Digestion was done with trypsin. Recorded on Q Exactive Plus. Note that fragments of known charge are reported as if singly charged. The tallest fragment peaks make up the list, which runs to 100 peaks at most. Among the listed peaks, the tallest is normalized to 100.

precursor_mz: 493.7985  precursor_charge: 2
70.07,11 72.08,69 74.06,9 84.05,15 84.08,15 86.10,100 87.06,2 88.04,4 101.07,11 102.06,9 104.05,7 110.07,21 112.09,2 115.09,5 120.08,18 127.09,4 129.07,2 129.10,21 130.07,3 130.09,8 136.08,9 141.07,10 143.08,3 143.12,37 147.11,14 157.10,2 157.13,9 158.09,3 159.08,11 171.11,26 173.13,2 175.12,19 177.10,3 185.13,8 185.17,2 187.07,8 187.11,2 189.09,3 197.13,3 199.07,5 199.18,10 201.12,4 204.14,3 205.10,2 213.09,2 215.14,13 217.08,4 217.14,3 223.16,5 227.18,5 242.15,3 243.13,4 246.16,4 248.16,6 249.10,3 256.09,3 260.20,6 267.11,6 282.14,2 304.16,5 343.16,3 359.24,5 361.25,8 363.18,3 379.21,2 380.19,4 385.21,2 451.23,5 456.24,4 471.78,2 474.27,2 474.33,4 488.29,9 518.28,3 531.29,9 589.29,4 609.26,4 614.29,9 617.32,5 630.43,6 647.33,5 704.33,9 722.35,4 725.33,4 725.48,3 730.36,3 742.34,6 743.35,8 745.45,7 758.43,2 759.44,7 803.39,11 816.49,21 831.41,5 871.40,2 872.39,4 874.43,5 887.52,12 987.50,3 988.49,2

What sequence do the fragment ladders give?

The precursor appears at m/z 493.7985 with charge 2+; its neutral mass is 985.582 Da.

y series, read from the C-terminus, beginning at water plus a proton (19.018):
y1 147.11: +128.09 = K
y2 248.16: +101.05 = T
y3 361.25: +113.09 = L/I
y4 474.33: +113.08 = L/I
y? 745.45: +271.12 = possibly D + R (order not shown)
y? 816.49: +71.04 = A
y? 887.52: +71.03 = A
What remains between the final y ion and the whole peptide (MH+)? 99.07 = V

b ladder (N-terminus first), start = proton (1.007):
b2 171.11: +170.10 = possibly A + V, or G + L/I (order not shown)
b3 242.15: +71.04 = A

These singly charged ions give only part of the sequence: VAA{271.12}LLTK. Read L as L or I.

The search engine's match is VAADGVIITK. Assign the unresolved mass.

DGV weighs 271.117, for the gap of 271.12.
Peptide mass: 985.581 Da (calculated).

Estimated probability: 0.99
Annotation:
ion	m/z
immonium V	72.08
immonium T	74.06
immonium K-NH3	84.08
immonium L/I	86.10
immonium D	88.04
y1-H2O+	129.10
y1-NH3+	130.09
a2+	143.12
y1+	147.11
b2+	171.11
b3+	242.15
y2+	248.16
internal ADGV	343.16
y3+	361.25
internal DGVI	385.21
y4+	474.33
y7+	745.45
y8+	816.49
y9+	887.52